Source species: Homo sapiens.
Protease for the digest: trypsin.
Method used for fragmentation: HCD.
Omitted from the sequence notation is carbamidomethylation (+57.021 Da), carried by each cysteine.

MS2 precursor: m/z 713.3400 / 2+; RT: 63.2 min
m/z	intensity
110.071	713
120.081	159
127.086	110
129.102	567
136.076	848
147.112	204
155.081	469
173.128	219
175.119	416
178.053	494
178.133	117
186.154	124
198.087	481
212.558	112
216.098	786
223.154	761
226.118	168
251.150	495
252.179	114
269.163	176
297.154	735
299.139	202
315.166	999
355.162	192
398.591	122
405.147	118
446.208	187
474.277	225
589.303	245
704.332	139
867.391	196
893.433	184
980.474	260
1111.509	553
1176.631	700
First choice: [Carbamyl]-ATVMLYDDGNKR (confident)
Monoisotopic mass: 1424.6718 Da; Error: -4.5 ppm; Cleavages seen: 8 of 11; Source protein: Vasodilator-stimulated phosphoprotein (VASP, P50552); Position in protein: 11-22; Organism: Homo sapiens; Measured neutral mass: 1424.665 Da
Ions assigned:
136.076  Y immonium
175.119  y1
198.087  b2-H2O
216.098  b2
297.154  b3-H2O
315.166  b3
446.208  b4
474.277  y4
589.303  y5
704.332  y6
867.391  y7
980.474  y8
1111.509  y9